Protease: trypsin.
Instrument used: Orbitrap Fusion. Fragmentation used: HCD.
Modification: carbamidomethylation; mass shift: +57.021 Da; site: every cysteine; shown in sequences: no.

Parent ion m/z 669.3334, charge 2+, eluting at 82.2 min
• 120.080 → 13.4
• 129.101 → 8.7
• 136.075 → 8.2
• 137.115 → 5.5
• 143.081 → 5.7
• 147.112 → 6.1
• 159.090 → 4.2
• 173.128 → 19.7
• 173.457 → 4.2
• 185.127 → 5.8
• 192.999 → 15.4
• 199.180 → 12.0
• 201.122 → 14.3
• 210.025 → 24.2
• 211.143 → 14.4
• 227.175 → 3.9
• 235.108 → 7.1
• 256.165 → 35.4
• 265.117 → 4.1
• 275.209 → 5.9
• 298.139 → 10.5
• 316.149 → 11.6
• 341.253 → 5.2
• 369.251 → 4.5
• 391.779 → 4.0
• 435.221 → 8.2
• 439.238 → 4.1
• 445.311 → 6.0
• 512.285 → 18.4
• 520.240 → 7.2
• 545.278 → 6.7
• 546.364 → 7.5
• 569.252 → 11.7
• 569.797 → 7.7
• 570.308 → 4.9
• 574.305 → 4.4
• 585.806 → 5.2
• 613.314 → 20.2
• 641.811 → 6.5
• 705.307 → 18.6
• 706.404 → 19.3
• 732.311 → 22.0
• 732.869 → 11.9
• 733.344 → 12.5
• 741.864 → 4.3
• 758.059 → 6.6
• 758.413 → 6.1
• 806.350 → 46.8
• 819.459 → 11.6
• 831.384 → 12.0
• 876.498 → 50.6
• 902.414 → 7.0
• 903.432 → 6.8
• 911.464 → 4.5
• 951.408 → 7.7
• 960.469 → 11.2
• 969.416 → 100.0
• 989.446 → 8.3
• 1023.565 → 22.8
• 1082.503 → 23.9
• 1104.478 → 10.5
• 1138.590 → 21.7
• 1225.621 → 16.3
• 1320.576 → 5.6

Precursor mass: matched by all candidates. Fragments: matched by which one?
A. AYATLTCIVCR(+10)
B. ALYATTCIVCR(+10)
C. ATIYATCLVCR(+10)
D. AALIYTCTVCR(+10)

Answer D: AALIYTCTVCR(+10). The counts of b and y ions that match are 2 for A, 1 for B, 1 for C and 9 for D.

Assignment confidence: secure, 99%
Ion assignments:
136.08: immonium Y
143.08: b2
185.13: y1
256.17: b3
341.25: a4
369.25: b4
545.28: y4
705.31: y5
806.35: y6
951.41: y7-18
969.42: y7
1082.50: y8